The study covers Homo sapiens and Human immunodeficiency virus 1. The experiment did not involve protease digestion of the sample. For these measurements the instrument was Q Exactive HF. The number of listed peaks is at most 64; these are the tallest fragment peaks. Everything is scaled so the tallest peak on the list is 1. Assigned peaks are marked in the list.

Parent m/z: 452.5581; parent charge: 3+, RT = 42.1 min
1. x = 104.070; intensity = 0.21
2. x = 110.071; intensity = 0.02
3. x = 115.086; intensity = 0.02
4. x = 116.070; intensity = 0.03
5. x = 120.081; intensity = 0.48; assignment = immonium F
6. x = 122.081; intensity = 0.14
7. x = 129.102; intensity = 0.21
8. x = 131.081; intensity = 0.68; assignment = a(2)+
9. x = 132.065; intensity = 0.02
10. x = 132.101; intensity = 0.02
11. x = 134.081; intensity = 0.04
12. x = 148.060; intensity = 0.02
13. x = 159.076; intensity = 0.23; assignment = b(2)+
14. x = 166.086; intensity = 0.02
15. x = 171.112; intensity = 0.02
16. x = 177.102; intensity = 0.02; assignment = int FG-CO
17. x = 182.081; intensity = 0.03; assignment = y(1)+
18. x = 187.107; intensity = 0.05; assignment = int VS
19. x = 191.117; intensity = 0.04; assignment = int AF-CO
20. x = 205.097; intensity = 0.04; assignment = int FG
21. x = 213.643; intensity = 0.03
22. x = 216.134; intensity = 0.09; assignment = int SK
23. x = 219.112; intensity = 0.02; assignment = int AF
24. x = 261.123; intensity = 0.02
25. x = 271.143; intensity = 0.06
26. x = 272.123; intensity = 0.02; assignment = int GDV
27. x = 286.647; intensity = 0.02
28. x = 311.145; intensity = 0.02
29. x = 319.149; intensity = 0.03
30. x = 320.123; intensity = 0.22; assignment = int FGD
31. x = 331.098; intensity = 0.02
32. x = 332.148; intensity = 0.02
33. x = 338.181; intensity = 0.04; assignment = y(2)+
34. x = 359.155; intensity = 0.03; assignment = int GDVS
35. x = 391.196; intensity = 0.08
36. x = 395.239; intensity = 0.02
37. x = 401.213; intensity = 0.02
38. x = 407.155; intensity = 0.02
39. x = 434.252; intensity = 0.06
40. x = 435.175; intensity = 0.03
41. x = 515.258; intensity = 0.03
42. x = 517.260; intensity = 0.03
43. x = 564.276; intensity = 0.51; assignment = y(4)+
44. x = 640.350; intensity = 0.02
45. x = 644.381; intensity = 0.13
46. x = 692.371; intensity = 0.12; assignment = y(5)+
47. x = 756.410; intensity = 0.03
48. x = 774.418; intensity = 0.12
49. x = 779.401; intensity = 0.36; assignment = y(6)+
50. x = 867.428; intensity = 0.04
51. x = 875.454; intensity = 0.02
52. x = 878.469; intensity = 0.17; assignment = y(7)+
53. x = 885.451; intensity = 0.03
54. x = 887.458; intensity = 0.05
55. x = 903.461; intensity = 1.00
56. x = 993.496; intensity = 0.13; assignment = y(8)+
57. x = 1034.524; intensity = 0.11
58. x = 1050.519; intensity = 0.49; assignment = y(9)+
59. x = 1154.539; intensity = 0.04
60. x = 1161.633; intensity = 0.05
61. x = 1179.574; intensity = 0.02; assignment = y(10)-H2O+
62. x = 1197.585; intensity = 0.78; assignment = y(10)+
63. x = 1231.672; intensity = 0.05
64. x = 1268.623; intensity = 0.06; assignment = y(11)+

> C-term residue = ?
It is tyrosine (Y).

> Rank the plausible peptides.
SAFGDVSKPERY 99%

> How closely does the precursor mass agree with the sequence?
theoretical_mz=452.5579; error=+0.5 ppm.

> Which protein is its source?
Endoplasmic reticulum resident protein 44 (ERP44, Q9BS26, Homo sapiens), residues 193 to 204.

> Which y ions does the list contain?
y1, y2, y4, y5, y6, y7, y8, y9, y10 and y11.

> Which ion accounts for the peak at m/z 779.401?
It is y(6)+ at m/z 779.401: the last 6 residues (SKPERY), charge 1+.